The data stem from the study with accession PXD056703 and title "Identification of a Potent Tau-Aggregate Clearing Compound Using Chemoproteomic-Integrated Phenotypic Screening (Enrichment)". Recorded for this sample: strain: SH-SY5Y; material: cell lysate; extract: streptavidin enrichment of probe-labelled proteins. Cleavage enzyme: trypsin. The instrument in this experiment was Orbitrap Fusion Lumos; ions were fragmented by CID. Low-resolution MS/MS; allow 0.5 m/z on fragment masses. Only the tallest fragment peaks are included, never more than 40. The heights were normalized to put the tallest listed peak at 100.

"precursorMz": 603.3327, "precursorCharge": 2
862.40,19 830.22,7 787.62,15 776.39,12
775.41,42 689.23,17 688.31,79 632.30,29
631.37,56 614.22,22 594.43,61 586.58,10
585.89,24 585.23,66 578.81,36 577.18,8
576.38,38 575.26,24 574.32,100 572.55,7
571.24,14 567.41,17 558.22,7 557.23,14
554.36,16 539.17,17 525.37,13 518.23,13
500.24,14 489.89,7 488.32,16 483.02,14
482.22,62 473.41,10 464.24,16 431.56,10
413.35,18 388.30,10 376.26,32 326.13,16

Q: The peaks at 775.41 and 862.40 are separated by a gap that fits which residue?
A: For a gap of 86.99, the match is serine (S), with residue mass 87.03.

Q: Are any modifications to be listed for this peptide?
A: Yes, list a TMT 6/10/11-plex tag on K10.

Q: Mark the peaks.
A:
b3-H2O 326.13
y1 376.26
y6++ 388.30
y8++ 482.22
b5-H2O 500.24
b5 518.23
b6-H2O 557.23
y3 574.32
precursor-H2O++ 594.43
b7-H2O 614.22
y4 631.37
y5 688.31
y5 13C 689.23
y6 775.41
y6 13C 776.39
b9 830.22
y7 862.40

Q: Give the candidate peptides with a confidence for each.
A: {"ELTSSGGPTK(+229.16)": 0.99}

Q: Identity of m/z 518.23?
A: m/z 518.23 is assigned as b5, that is, the first 5 residues (ELTSS), charge 1+.

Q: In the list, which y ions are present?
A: y1, y3, y4, y5, y6, y7 and y8.

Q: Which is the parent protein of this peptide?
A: Nucleoporin SEH1 (SEH1L, Q96EE3), residues 256 to 265.

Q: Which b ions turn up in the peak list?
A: b5 and b9.